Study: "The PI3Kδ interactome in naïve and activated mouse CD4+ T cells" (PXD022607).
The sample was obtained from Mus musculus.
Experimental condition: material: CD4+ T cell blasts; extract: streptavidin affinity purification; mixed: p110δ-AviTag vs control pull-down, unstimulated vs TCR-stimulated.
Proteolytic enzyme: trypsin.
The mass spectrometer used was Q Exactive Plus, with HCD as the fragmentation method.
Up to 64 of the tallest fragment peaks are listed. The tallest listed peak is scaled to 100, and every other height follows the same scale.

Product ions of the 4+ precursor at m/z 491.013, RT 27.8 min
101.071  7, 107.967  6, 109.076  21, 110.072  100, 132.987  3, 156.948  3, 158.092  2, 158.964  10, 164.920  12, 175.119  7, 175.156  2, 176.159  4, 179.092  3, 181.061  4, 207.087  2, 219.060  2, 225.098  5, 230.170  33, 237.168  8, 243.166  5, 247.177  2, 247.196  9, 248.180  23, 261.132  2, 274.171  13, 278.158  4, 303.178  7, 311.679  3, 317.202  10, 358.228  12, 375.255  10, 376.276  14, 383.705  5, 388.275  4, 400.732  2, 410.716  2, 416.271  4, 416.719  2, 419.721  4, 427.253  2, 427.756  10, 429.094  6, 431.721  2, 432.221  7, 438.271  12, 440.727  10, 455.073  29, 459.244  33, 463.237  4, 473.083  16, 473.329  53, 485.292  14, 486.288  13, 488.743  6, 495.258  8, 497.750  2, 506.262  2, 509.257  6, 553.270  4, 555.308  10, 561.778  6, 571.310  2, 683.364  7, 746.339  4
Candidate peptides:
1) (+229.16)-QQS(-18.01)QHSSQQTHPK(+229.16): 0.85
Chemical formula: C77[13C]8H135N25[15N]2O26
Bonds covered: 9 of 12
From protein: Enhancer of polycomb homolog 2 (Epc2, Q8C0I4)
Protein positions: 606-618
Taxon: Mus musculus
Peak annotations:
imm Q: 101.071
imm H: 110.072
whole tag: 230.170
y(2)(2+): 237.168
b(1): 358.228
y(1): 376.276
b(5)(2+): 410.716
y(2): 473.329
b(2): 486.288
b(7)-H2O(2+): 488.743
b(7)(2+): 497.750
b(8)-NH3(2+): 553.270
b(3): 555.308
b(8)(2+): 561.778
y(8)(2+): 571.310
b(4): 683.364